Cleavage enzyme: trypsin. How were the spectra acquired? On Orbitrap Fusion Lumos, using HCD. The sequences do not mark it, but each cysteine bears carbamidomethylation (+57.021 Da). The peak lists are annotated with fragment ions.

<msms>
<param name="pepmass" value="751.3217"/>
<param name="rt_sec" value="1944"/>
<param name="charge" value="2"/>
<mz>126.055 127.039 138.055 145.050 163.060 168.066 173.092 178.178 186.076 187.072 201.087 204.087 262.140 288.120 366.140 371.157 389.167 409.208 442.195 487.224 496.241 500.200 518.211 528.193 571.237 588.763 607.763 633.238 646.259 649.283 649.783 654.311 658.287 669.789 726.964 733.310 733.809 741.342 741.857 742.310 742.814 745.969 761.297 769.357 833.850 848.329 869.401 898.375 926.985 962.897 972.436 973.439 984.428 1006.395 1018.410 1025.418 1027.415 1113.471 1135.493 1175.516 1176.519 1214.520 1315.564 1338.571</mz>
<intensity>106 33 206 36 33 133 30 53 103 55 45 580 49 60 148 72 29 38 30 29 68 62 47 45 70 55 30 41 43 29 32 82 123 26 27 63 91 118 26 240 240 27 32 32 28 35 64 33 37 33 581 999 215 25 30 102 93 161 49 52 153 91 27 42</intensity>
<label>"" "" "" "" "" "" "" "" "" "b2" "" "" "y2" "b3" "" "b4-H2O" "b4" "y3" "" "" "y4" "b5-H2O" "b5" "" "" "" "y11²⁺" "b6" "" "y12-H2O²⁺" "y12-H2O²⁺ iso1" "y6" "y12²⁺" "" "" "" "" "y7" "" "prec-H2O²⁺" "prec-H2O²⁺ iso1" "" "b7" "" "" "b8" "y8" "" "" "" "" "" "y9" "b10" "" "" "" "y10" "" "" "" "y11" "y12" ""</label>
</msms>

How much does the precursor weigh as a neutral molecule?
1500.629 Da; that is (m/z − 1.00728) times 2.

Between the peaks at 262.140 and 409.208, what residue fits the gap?
The peaks are 147.068 apart, matching phenylalanine (F) with residue mass 147.068.

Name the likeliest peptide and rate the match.
ADTTEDQSGTSFDK, 99%

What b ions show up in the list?
b2, b3, b4, b5, b6, b7, b8 and b10.

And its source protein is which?
Sodium/potassium-transporting ATPase subunit alpha-3 (ATP1A3, P24798, Gallus gallus), residues 387 to 400 (not unique: other genes encoding it, 3).

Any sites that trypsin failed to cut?
None.